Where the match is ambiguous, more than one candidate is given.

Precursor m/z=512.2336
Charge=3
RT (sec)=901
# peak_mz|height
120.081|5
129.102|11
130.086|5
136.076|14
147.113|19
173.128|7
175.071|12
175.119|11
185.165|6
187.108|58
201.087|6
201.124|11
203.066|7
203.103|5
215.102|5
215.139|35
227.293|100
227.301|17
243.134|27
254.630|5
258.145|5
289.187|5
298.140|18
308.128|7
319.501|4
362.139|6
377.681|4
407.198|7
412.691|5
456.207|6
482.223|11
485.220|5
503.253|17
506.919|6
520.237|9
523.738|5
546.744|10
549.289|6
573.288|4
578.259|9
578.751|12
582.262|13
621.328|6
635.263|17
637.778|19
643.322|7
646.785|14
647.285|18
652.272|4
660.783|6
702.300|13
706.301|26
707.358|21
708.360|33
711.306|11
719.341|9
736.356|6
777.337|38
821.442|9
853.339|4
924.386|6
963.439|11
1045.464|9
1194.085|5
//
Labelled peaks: {"y1": 175.12, "y4": 520.24, "y5": 635.26, "y6": 706.30, "y7": 777.34, "y8": 963.44, "y8^2": 482.22, "y9^2": 546.74, "y10^2": 582.26, "y11^2": 646.79, "y12^2": 711.31, "b2": 243.13, "y11-18^2": 637.78, "y12-18^2": 702.30, "a2": 215.14, "y11^2+i": 647.29}
Assignment: LEEAEK[+58.0055]AADESER
Probability correct: 75%

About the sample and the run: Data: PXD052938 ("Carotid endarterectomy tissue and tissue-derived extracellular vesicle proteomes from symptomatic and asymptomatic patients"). The sample under study is from Homo sapiens. Peptides were generated by digestion with trypsin. Acquired on Orbitrap Exploris 480 with HCD.